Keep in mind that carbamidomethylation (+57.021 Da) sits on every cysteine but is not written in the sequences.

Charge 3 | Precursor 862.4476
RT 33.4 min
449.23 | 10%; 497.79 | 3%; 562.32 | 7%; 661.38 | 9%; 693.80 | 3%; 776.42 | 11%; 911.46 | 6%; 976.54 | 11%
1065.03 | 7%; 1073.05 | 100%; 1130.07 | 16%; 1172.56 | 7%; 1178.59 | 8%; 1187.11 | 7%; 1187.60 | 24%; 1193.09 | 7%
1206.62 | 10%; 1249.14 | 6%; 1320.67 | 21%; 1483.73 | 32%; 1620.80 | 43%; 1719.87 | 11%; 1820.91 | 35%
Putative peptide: VINNPNITVHYNTETVDVLSNTK
ID confidence: 0.99
Also possible: n/a
Modifications: none
Theoretical neutral mass: 2584.3133 Da
Precursor error: +3.0 ppm
Share of listed intensity explained: 82%
Measured neutral mass: 2584.321 Da
Residues the ladder does not order: V1-N3, P5-I7, T13-E14, T15-V16, S20-K23
Peak identities:
1073.05,y19++
1620.80,y14
1820.91,y16
1483.73,y13
1320.67,y12
1130.07,y20++
976.54,y9
776.42,y7
1719.87,y15
1206.62,y11
449.23,y4
661.38,y6
1178.59,y21-NH3++
562.32,y5

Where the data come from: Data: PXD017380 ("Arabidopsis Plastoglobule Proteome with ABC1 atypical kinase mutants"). Sample origin: Arabidopsis thaliana. The digest was prepared with trypsin. The measurements were made on Q Exactive.